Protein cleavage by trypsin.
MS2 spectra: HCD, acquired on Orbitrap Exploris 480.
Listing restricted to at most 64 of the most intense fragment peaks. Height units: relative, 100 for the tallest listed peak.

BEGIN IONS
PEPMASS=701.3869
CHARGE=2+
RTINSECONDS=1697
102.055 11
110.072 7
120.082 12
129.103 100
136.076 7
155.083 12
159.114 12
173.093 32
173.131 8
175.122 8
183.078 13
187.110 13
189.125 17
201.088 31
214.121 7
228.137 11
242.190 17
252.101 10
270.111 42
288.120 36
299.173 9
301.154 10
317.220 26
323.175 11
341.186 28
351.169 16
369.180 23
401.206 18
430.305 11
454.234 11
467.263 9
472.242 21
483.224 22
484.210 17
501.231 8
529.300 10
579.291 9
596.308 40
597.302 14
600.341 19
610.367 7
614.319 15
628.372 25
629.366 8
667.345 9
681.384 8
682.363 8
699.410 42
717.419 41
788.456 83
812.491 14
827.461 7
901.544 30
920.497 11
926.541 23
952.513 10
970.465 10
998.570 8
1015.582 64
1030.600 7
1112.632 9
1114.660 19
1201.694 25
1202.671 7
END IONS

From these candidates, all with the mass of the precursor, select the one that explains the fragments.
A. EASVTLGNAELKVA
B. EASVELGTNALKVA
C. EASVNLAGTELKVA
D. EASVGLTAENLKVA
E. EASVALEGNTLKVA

Pick C, EASVNLAGTELKVA. Matched b and y ions by option: 8 for A, 8 for B, 13 for C, 8 for D and 8 for E.

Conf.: firm, 99%
Fragment matches: 189.13 = y2+; 317.22 = y3+; 430.31 = y4+; 717.42 = y7+; 788.46 = y8+; 901.54 = y9+; 1015.58 = y10+; 1114.66 = y11+; 1201.69 = y12+; 201.09 = b2+; 288.12 = b3+; 501.23 = b5+; 614.32 = b6+; 699.41 = y7-H2O+; 998.57 = y10-NH3+; 183.08 = b2-H2O+; 270.11 = b3-H2O+; 369.18 = b4-H2O+; 483.22 = b5-H2O+; 484.21 = b5-NH3+; 596.31 = b6-H2O+; 597.30 = b6-NH3+; 667.35 = b7-H2O+; 102.06 = a1+; 173.09 = a2+; 159.11 = internal SV-CO; 187.11 = internal SV; 214.12 = internal VN; 228.14 = internal NL; 242.19 = internal LK; 299.17 = internal NLA; 301.15 = internal SVN; 401.21 = internal GTEL